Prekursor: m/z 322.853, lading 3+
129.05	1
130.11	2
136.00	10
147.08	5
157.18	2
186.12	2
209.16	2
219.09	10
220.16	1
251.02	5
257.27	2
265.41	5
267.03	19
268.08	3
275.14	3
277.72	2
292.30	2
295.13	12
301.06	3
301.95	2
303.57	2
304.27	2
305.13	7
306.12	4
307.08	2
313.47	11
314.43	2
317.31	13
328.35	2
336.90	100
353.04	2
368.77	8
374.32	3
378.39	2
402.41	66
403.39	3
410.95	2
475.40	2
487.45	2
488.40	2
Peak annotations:
147.08 y1 +K
275.14 y2 +K
374.32 y3 +V
487.45 y4 +I
336.90 y6(2+) +AN
402.41 y7(2+) +M
295.13 b2 +YM
136.00 Y immonium
ID: YMANIVKK
Confidence: 99%
Modifications: none
Formula: C44H75N11O11S
Backbone bonds with an ion: 6 of 7
Protein: NAD(P)H dehydrogenase (quinone) (KIW84_074328, A0A9D4ZWQ6)
Taxon: Pisum sativum

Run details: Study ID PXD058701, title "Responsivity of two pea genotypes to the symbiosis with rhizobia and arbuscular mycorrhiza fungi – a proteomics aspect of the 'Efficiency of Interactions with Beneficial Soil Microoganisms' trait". The sample under study is from Lathyrus oleraceus. The study compares root proteome responses of a highly symbiotically responsive pea genotype (k-8274) and a low-responsive genotype (k-3358) grown in non-sterile soil. Plants were left uninoculated, given mineral nitrogen, inoculated with rhizobia, or co-inoculated with rhizobia and arbuscular mycorrhizal fungi, and roots were harvested after four weeks. This deposit holds only a subset of runs (control and rhizobia plus AMF). Digestion of the proteins employed trypsin. Which instrument and fragmentation? LTQ Orbitrap and CID. MS2 resolution: low (0.5 m/z tolerance).